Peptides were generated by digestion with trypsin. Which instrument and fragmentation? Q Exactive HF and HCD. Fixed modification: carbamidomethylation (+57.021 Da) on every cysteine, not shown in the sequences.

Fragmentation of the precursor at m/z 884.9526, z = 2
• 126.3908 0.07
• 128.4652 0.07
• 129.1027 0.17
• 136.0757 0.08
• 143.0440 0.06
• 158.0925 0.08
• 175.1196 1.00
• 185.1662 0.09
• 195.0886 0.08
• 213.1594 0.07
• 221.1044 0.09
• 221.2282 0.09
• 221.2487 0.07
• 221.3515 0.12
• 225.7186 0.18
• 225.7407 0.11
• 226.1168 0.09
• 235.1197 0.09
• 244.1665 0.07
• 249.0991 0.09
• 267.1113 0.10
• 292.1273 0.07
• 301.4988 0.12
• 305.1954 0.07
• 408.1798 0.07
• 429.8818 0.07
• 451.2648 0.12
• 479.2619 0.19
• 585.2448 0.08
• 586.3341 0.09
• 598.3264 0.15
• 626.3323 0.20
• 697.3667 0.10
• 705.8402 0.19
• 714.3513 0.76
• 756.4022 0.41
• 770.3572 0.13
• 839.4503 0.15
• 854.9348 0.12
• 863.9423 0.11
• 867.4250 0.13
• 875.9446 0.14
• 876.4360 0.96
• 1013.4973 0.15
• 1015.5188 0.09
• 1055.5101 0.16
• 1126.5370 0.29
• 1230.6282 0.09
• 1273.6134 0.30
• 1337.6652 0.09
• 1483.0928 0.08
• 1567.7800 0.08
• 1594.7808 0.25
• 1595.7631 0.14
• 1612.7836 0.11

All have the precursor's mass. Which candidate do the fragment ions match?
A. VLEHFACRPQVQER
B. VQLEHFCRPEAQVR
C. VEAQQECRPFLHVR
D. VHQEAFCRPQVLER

Option A. A count of matched b and y ions gives 10 for A, 3 for B, 2 for C and 2 for D.

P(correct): 99%
Assignments: 175.1196: y1, 756.4022: y6, 714.3513: y11^2+, 213.1594: b2, 479.2619: b4, 626.3323: b5, 697.3667: b6, 1013.4973: b8, 1337.6652: b11, 1594.7808: b13, 158.0925: y1-NH3, 1055.5101: y8-NH3, 1126.5370: y9-NH3, 1273.6134: y10-NH3, 705.8402: y11-NH3^2+, 770.3572: y12-NH3^2+, 185.1662: a2, 451.2648: a4, 875.9446: p-H2O^2+, 876.4360: p-NH3^2+, 226.1168: internal PQ, 249.0991: internal EH-H2O, 267.1113: internal EH